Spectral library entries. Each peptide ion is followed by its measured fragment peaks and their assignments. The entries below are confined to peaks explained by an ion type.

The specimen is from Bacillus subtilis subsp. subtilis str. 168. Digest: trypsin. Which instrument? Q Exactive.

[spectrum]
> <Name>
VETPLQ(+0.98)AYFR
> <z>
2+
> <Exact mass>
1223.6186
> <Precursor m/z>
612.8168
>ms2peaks
102.056	67 (imm E);
120.082	51 (imm F);
136.076	60 (imm Y);
175.120	94 (y1);
183.150	254 (internal PL-CO);
201.124	380 (a2);
211.145	81 (internal PL);
229.119	613 (b2);
294.180	37 (internal TPL-H2O);
312.192	31 (internal TPL);
330.166	55 (b3);
489.764	38 (y8-H2O++);
498.767	33 (y8++);
556.290	146 (y4);
685.332	237 (y5);
798.423	277 (y6);
895.474	1000 (y7);
996.524	271 (y8)
P(correct): 99%